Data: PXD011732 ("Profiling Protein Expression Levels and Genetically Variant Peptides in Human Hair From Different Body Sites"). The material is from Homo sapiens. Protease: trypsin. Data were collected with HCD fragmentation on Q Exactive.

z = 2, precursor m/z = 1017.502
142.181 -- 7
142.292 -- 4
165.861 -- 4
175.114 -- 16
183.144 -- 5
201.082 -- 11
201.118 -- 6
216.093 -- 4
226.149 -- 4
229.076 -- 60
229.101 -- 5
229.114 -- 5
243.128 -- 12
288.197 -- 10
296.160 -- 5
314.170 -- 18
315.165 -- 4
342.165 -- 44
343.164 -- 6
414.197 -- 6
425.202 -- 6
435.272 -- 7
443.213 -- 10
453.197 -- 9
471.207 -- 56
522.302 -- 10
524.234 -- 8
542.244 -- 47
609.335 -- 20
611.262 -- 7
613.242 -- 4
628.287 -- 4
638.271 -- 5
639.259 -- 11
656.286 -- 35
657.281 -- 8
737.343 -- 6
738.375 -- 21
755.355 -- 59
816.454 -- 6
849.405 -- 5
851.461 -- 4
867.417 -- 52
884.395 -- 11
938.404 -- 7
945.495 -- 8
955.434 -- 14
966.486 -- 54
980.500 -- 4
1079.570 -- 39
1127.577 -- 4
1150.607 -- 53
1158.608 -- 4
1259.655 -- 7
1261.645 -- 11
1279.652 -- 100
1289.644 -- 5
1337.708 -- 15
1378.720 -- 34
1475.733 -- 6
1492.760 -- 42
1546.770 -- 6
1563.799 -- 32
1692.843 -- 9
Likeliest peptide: [Delta:H(2)C(2)]-SDLEANVEALVEESSFLR
Estimated confidence: moderate
Neutral mass: 2032.989 Da
Assignments:
| m/z | ion |
|---|---|
| 314.170 | a3 |
| 342.165 | b3 |
| 414.197 | int. EANV |
| 435.272 | y3 |
| 443.213 | a4 |
| 453.197 | b4-H2O |
| 471.207 | b4 |
| 522.302 | y4 |
| 524.234 | b5-H2O |
| 542.244 | b5 |
| 609.335 | y5 |
| 638.271 | b6-H2O |
| 639.259 | b6-NH3 |
| 656.286 | b6 |
| 737.343 | b7-H2O |
| 738.375 | y6 |
| 755.355 | b7 |
| 849.405 | y7-H2O |
| 867.417 | y7 |
| 884.395 | b8 |
| 938.404 | b9-NH3 |
| 955.434 | b9 |
| 966.486 | y8 |
| 1079.570 | y9 |
| 1150.607 | y10 |
| 1261.645 | y11-H2O |
| 1279.652 | y11 |
| 1378.720 | y12 |
| 1475.733 | y13-NH3 |
| 1492.760 | y13 |
| 1546.770 | y14-NH3 |
| 1563.799 | y14 |
| 1692.843 | y15 |